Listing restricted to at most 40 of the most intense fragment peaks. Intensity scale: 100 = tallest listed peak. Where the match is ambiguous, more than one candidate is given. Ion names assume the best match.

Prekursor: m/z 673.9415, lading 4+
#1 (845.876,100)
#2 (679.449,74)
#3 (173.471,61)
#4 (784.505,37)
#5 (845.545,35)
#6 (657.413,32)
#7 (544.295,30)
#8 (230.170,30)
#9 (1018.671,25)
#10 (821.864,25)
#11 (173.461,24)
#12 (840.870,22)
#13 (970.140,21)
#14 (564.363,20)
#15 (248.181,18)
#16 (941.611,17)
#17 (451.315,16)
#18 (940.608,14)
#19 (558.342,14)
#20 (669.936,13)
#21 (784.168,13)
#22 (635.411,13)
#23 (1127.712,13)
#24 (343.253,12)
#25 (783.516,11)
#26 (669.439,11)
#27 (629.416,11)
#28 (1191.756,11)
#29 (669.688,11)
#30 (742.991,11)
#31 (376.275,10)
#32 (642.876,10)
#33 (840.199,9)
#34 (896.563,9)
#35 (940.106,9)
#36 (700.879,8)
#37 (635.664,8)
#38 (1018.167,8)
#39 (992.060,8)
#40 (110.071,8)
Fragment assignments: 230.170: whole tag | 343.253: b1 | 376.275: y1 | 451.315: y4^2+ | 558.342: b3 | 564.363: y6^2+ | 629.416: a4 | 657.413: b4 | 669.439: p-H2O^4+ | 669.688: p-NH3^4+ | 669.936: p-NH3^4+ M+1 | 679.449: y10^3+ | 742.991: y7^2+ | 783.516: b8^2+ | 784.168: y13^3+ | 896.563: b10^2+ | 941.611: int K[TMT6plex]K[TMT6plex]PE | 970.140: y9^2+ | 1018.671: y10^2+ | 1127.712: y6 | 1191.756: b7-NH3
Putative peptide: [TMT6plex]-LTNVPPK[TMT6plex]K[TMT6plex]PEAPK[TMT6plex]K[TMT6plex]
Probability: 99%
Modified residues: a TMT 6/10/11-plex tag on the N-terminus, a TMT 6/10/11-plex tag on K7, a TMT 6/10/11-plex tag on K8, a TMT 6/10/11-plex tag on K13 and a TMT 6/10/11-plex tag on K14
Mass error: -0.8 ppm
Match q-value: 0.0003
Observed mass: 2691.737 Da

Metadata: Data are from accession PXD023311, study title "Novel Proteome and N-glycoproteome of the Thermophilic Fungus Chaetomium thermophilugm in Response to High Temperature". Sample origin: Thermochaetoides thermophila. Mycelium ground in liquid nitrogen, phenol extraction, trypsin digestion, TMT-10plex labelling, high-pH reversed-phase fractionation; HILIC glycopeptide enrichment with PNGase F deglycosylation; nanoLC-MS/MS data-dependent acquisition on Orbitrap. Experimental condition: strain: CGMCC 3.17990; material: mycelium; medium: CCM medium; time: 3 days growth; temperature: 30, 50 and 55 °C mixed in one TMT set; fraction: 13. Digestion protease: trypsin. Note that the data were acquired on Q Exactive Plus with HCD fragmentation.